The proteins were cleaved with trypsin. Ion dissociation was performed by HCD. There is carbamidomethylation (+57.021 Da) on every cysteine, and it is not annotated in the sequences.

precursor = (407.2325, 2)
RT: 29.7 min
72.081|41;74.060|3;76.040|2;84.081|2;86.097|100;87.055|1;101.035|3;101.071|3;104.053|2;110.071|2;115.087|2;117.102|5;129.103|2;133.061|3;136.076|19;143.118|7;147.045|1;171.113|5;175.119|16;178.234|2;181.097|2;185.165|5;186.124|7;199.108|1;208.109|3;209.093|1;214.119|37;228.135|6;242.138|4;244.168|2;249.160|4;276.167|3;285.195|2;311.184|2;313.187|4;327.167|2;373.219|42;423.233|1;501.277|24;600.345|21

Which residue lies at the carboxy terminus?
R = arginine.

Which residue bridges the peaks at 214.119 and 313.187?
gap=99.068; residue=valine (V); residue mass=99.068

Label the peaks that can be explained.
imm. V = 72.081, imm. T = 74.060, imm. L/I = 86.097, b1 = 101.035, imm. Q = 101.071, internal-PT-CO = 171.113, y1 = 175.119, internal-PT-H2O = 181.097, a2 = 186.124, internal-PT = 199.108, b2 = 214.119, internal-VQ = 228.135, y4-H2O++ = 242.138, y2 = 276.167, a3 = 285.195, b3 = 313.187, internal-QPT = 327.167, y3 = 373.219, b4-H2O = 423.233, y4 = 501.277, y5 = 600.345

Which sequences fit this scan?
  [Carbamyl]-GLVQPTR	high

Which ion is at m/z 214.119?
The peak at m/z 214.119 comes from b2, that is, the first 2 residues (GL), charge 1+.

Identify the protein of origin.
Glutathione S-transferase class-mu 26 kDa isozyme (P08515, Schistosoma japonicum), residues 12 to 18; it is shared, with other genes numbering 2.